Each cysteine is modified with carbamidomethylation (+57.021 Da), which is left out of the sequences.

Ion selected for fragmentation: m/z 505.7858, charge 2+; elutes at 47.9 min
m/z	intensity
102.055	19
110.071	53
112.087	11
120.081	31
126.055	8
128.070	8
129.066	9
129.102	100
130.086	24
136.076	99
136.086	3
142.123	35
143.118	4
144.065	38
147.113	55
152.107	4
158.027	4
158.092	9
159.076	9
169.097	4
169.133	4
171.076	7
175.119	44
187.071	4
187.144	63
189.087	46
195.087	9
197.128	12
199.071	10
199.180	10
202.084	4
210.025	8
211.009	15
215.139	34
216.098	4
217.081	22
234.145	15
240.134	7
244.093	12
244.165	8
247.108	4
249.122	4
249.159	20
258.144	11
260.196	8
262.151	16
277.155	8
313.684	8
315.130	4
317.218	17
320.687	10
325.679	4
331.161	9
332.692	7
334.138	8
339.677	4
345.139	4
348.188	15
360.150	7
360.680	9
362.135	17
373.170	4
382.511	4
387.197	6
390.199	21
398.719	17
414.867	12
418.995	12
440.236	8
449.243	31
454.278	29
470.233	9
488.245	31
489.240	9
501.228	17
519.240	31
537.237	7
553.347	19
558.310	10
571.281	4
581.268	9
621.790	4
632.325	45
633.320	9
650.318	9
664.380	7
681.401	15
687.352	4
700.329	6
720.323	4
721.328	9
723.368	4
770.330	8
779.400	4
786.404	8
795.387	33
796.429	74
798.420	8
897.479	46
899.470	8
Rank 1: ITN(deam)QVHGLK
Estimated confidence: confident
PTMs: deamidation on N3
Formula: C44H75N13O14
Explained intensity: 38%
Bonds covered: 8 of 8
Source protein: 26S proteasome non-ATPase regulatory subunit 7 (PSMD7, P51665)
Position in protein: 191-199
Organism: Homo sapiens
Measured neutral mass: 1009.557 Da
Residues the ladder does not order: none
Fragment assignments:
110.071  imm H
129.102  y1-H2O+
130.086  y1-NH3+
147.113  y1+
187.144  a2+
197.128  b2-H2O+
215.139  b2+
260.196  y2+
317.218  y3+
332.692  y6-NH3++
345.139  int. TN(deam)Q
398.719  y7++
440.236  y8-H2O++
449.243  y8++
454.278  y4+
553.347  y5+
664.380  y6-NH3+
681.401  y6+
779.400  y7-NH3+
796.429  y7+
897.479  y8+

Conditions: The sample material stems from Homo sapiens. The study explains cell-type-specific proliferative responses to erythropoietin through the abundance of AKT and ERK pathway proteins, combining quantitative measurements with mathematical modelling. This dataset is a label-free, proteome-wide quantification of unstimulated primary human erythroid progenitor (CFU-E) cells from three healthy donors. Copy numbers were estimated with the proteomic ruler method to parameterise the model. Conditions of this sample: strain: primary erythroid progenitor (CFU-E) cells; material: whole cell lysate; clinical group: healthy donor; treatment: unstimulated, growth factor deprived; method: label-free LC-MS/MS, Q Exactive. Protease for the digest: trypsin. Fragmentation method: HCD.